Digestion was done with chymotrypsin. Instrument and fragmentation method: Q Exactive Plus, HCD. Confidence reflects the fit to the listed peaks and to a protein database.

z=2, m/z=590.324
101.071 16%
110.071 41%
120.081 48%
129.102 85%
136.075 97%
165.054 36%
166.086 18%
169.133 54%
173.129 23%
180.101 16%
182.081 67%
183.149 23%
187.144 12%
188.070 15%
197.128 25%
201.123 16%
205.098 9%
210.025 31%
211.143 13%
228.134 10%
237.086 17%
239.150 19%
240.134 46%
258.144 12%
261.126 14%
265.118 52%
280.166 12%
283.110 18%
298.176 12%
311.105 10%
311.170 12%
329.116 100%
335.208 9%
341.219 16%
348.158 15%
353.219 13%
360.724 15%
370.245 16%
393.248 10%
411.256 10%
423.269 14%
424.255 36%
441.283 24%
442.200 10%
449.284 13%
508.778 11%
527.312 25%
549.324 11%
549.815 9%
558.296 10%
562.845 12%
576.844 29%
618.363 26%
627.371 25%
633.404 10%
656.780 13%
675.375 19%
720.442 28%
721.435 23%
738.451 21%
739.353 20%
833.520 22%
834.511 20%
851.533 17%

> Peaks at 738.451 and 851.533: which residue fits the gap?
The gap comes to 113.082. The residue that fits is leucine or isoleucine (L/I), residue mass 113.084.

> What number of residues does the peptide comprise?
10 residues.

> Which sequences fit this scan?
QKLAPISIM[Oxidation]Y (0.99)

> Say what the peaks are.
101.071  a1+
136.075  imm. Y
182.081  y1+
239.150  b2-H2O+
240.134  b2-NH3+
265.118  y2-CH4SO+
280.166  internal PIS-H2O
298.176  internal PIS
311.105  y2-H2O+
329.116  y2+
348.158  internal SIM[Oxidation]
353.219  b3-NH3+
360.724  b7-H2O++
370.245  b3+
411.256  internal PISI
423.269  b4-H2O+
424.255  b4-NH3+
441.283  b4+
442.200  y3+
558.296  internal PISIM[Oxidation]
633.404  b6-H2O+
675.375  y6-CH4SO+
720.442  b7-H2O+
738.451  b7+
833.520  b8-H2O+
834.511  b8-NH3+
851.533  b8+

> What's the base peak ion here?
The identity of the m/z 329.116 peak is y2+: the last 2 residues (MY), charge 1+.

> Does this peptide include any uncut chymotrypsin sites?
1 left uncut: after L3.

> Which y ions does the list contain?
y1, y2 and y3.